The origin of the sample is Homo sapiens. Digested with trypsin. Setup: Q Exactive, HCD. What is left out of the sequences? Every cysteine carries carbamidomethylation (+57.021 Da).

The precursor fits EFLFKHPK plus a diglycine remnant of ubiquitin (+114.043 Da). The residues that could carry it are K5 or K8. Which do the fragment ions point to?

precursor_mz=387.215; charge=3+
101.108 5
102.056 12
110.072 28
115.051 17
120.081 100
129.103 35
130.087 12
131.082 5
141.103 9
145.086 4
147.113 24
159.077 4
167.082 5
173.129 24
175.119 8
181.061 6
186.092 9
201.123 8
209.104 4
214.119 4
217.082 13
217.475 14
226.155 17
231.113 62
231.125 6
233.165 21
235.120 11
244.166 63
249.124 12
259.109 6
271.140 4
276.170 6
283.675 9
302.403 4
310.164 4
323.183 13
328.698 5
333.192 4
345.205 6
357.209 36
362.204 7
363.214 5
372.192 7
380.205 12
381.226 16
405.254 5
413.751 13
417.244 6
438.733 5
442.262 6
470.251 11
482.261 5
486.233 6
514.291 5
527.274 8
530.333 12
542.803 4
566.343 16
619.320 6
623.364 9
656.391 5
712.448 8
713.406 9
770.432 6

The location is K5: EFLFK(+114.04)HPK. Fits K5, not K8: y1 at 147.113, y2 at 244.166 and y3 at 381.226.

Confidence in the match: very strong
Peak identities: y1 147.113; y2 244.166; y3 381.226; y4 623.364; y5 770.432; y6²⁺ 442.262; y1-H2O 129.103; y1-NH3 130.087; y2-H2O 226.155; y3-H2O 363.214; b2-H2O 259.109; b3-H2O 372.192; a1 102.056; a2 249.124; internal FK(+114.04)H 527.274; Imm-K 101.108; Imm-H 110.072; Imm-F 120.081